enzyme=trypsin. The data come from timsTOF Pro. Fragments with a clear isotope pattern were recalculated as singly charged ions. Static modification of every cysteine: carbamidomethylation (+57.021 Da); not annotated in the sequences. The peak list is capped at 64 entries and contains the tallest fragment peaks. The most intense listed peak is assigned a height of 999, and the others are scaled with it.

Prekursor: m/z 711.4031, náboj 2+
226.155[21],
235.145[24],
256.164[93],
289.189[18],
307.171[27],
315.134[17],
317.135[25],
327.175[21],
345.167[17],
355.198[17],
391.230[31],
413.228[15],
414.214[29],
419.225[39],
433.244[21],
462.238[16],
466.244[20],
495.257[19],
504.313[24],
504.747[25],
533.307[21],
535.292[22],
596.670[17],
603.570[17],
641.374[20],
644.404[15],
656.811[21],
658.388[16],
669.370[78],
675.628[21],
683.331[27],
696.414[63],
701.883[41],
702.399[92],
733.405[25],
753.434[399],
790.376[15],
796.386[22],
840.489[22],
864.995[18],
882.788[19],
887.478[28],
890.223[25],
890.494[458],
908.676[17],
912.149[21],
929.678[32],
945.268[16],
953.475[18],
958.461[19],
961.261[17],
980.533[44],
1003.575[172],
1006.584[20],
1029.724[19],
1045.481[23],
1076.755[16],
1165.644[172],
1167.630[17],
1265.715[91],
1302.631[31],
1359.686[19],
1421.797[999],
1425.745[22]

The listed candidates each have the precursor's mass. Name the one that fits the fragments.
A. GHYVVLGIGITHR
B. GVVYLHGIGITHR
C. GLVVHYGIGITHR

Select B (GVVYLHGIGITHR). Matched b and y ions stand at 4 for A, 9 for B and 4 for C.

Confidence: near certain, 99%
Fragment annotation:
1421.797,precursor
890.494,y8
753.434,y7
1003.575,y9
256.164,b3
702.399,precursor-18^2+
1265.715,y11
669.370,b6
696.414,y6
419.225,b4
391.230,a4
414.214,internal YLH
641.374,a6
413.228,y3